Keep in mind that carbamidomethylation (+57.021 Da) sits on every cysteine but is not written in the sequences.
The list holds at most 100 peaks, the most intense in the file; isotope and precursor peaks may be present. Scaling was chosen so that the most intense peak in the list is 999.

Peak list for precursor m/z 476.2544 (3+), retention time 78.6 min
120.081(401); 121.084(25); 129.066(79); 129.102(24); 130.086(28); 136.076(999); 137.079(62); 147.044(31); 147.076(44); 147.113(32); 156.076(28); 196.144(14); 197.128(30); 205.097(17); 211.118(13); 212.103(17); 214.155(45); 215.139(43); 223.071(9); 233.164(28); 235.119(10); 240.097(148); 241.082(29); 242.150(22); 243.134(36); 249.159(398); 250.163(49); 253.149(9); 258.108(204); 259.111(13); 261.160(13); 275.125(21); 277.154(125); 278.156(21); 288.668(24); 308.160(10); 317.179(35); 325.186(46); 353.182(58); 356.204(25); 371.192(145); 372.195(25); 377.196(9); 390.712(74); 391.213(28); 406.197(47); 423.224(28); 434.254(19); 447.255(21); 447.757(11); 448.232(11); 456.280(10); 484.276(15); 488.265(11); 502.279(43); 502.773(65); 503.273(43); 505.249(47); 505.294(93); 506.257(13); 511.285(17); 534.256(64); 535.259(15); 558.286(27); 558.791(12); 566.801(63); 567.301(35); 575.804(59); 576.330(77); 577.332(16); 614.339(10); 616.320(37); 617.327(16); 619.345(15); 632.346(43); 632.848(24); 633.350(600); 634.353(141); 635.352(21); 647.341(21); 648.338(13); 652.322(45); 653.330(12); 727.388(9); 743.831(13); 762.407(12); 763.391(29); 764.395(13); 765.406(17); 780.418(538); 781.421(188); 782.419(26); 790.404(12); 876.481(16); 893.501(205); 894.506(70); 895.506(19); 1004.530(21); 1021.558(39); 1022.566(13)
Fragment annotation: 147.113: y1; 434.254: y3; 505.294: y4; 253.149: y4^2+; 576.330: y5; 288.668: y5^2+; 633.350: y6; 317.179: y6^2+; 780.418: y7; 390.712: y7^2+; 893.501: y8; 447.255: y8^2+; 1021.558: y9; 511.285: y9^2+; 575.804: y10^2+; 632.346: y11^2+; 277.154: b2; 406.197: b3; 534.256: b4; 647.341: b5; 129.102: y1-H2O; 130.086: y1-NH3; 488.265: y4-NH3; 616.320: y6-NH3; 763.391: y7-NH3; 876.481: y8-NH3; 1004.530: y9-NH3; 502.773: y9-NH3^2+; 249.159: a2; 506.257: a4; 619.345: a5; 129.066: internal GA; 205.097: internal FG; 214.155: internal QI-CO; 215.139: internal LE-CO; 233.164: internal IF-CO; 240.097: internal EQ-H2O; 242.150: internal QI; 243.134: internal LE; 258.108: internal EQ; 261.160: internal IF; 353.182: internal LEQ-H2O; 356.204: internal GAAR; 371.192: internal LEQ; 484.276: internal LEQI; 120.081: F immonium; 136.076: Y immonium; 121.084: F immonium M+1; 137.079: Y immonium M+1; 250.163: a2 M+1; 259.111: internal EQ M+1; 278.156: b2 M+1; 372.195: internal LEQ M+1; 391.213: y7^2+ M+1; 447.757: y8^2+ M+1; 503.273: y9-NH3^2+ M+1; 535.259: b4 M+1; 577.332: y5 M+1; 617.327: y6-NH3 M+1; 632.848: y11^2+ M+1; 634.353: y6 M+1; 635.352: y6 M+2; 764.395: y7-NH3 M+1; 781.421: y7 M+1; 782.419: y7 M+2; 894.506: y8 M+1; 895.506: y8 M+2; 1022.566: y9 M+1
First choice: YLEQIFGAARMK
Estimated confidence: 0.99
Modified residues: none
Chemical formula: C65H103N17O17S
Calculated mass: 1425.7439 Da
Error: -1.7 ppm
Bonds covered: 10 of 11
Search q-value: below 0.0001
Protein's organism: Trichoplusia ni
Precursor neutral mass: 1425.741 Da

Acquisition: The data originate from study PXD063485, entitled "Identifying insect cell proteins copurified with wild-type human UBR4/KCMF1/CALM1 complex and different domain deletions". The sample was obtained from Trichoplusia ni. Sample details: strain: High Five cells; material: purified recombinant human UBR4/KCMF1/CALM1 complex with copurified insect proteins; extract: HisTrap affinity and size-exclusion purification. The proteins had been digested by trypsin. The mass spectrometer used was Orbitrap Exploris 480, with HCD as the fragmentation method.